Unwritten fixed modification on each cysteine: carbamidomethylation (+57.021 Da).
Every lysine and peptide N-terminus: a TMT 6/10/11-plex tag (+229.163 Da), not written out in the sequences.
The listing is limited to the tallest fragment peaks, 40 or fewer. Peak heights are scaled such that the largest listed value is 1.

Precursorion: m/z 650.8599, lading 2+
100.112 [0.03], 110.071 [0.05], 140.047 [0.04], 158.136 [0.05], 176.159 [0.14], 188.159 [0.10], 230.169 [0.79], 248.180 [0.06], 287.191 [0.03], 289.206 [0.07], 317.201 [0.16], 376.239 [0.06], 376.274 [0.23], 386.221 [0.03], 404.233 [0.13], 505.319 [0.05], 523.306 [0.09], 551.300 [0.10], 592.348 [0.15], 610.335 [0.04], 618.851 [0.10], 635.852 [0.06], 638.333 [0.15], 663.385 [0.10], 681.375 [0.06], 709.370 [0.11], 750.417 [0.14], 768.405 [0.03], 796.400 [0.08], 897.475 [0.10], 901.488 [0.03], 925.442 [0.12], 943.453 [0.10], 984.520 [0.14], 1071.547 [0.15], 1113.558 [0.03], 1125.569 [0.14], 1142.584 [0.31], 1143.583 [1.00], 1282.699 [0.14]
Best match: SSFSASEK (confidence 0.99)
Elemental formula: C51[13C]8H95N11[15N]2O19
Calculated monoisotopic mass: 1299.7076 Da
Backbone bonds with an ion: 7 of 7
Source protein: Tudor domain-containing protein (NEMVEDRAFT_v1g245679, A7SJJ0)
Position in protein: 2621-2628
Taxon: Nematostella vectensis
Observed mass: 1299.705 Da
Stretches of unproven order: none
Assignments:
- y1 +K, 376.274
- y2 +E, 505.319
- y3 +S, 592.348
- y4 +A, 663.385
- y5 +S, 750.417
- y7 +SF, 984.520
- b1 +S, 317.201
- b2 +S, 404.233
- b3 +F, 551.300
- b4 +S, 638.333
- b5 +A, 709.370
- b6 +S, 796.400
- b7 +E, 925.442
- b2-H2O, 386.221
- a1, 289.206
- a2, 376.239
- a3, 523.306
- a4, 610.335
- a5, 681.375
- a6, 768.405
- whole tag, 230.169

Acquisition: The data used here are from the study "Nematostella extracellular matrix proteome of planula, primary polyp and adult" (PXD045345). Origin (species): Nematostella vectensis. The sample: material: decellularized mesoglea (extracellular matrix). Cleavage enzyme: trypsin. The mass spectrometer was Q Exactive.